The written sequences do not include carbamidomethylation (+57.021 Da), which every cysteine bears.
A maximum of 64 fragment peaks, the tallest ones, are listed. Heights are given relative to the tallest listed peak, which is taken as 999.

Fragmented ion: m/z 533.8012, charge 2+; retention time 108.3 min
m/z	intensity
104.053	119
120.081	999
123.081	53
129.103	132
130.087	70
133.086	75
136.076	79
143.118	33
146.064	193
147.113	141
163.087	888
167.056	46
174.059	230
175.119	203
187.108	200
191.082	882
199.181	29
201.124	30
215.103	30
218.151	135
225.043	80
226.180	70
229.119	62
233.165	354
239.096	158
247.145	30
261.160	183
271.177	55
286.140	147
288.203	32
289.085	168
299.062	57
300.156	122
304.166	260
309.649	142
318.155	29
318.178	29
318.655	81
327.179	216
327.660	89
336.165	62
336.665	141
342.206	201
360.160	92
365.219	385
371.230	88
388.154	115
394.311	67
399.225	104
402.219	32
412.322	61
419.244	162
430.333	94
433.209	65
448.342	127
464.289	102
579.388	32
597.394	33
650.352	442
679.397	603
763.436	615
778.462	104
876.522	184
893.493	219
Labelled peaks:
m/z 147.113: y1
m/z 218.151: y2
m/z 365.219: y3
m/z 464.289: y4
m/z 650.352: y6
m/z 763.436: y7
m/z 876.522: y8
m/z 191.082: b1
m/z 304.166: b2
m/z 129.103: y1-H2O
m/z 130.087: y1-NH3
m/z 201.124: y2-NH3
m/z 163.087: a1
m/z 229.119: LD internal
m/z 247.145: VF internal
m/z 286.140: DAV internal
m/z 300.156: LDA internal
m/z 342.206: LLD internal
m/z 399.225: LDAV internal
m/z 433.209: DAVF internal
m/z 120.081: imm. F
Call: [Carbamyl]-FLLDAVFAK
Conf.: secure
Next best: none
Modified residues: carbamylation on the N-terminus
Molecular formula: C52H79N11O13
Theoretical neutral mass: 1065.5859 Da
Precursor error: +1.8 ppm
Explained intensity: 54%
From protein: Ubiquitin carboxyl-terminal hydrolase 47 (USP47, Q96K76)

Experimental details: Species sampled: Homo sapiens. The sample: material: bladder tissue; method: LC-MS/MS, Q Exactive HF. Proteins were subjected to digestion with trypsin. Fragmentation by HCD.